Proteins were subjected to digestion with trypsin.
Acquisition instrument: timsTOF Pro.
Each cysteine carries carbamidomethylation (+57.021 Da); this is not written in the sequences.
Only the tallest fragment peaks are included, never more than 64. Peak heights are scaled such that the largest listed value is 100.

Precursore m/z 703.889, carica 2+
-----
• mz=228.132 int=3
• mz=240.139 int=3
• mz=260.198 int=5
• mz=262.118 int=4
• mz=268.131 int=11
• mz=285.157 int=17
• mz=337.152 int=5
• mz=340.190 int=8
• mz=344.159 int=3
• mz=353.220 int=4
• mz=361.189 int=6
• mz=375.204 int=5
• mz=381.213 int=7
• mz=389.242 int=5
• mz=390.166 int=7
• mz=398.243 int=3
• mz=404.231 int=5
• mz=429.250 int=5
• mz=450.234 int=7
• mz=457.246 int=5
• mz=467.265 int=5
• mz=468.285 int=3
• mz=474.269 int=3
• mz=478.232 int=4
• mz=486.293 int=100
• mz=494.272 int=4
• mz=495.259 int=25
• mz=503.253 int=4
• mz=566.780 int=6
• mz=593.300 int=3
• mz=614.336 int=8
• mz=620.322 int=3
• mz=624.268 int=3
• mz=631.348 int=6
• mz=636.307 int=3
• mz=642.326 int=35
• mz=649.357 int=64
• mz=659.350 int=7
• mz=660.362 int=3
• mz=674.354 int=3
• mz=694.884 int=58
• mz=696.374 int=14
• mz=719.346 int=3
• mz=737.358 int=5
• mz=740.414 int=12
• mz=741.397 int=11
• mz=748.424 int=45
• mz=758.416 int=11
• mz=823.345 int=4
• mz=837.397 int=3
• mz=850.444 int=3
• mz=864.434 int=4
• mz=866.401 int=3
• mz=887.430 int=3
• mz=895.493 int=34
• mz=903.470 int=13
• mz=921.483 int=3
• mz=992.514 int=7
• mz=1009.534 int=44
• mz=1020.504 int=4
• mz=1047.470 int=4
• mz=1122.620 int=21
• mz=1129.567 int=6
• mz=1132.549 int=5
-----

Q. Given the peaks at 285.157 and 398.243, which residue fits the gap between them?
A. The residue mass of leucine or isoleucine (L/I) is 113.084, which matches the gap of 113.086.

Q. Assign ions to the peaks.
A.
y2 +LK: 260.20
y3 +E: 389.24
y4 +P: 486.29
y5 +Y: 649.36
y6 +V: 748.42
y7 +F: 895.49
y8 +N: 1009.53
y9 +L: 1122.62
b3 +QGV: 285.16
b4 +L: 398.24
b6 +NF: 659.35
b7 +V: 758.42
b8 +Y: 921.48
y4-18: 468.29
y5-18: 631.35
y8-17: 992.51
b3-17: 268.13
b4-17: 381.21
b5-18: 494.27
b5-17: 495.26
b6-17: 642.33
b7-18: 740.41
b7-17: 741.40
b8-18: 903.47
b10-18: 1129.57
parent-18(2+): 694.88
int(LN): 228.13
int(NF): 262.12
int(PEL): 340.19
int(NFV): 361.19
int(LNF): 375.20
int(YPE): 390.17
int(VLNF): 474.27
int(YPEL): 503.25

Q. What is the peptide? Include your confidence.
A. QGVLNFVYPELK (99%)

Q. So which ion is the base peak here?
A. The signal at m/z 486.293 is annotated y4: the last 4 residues (PELK), charge 1+.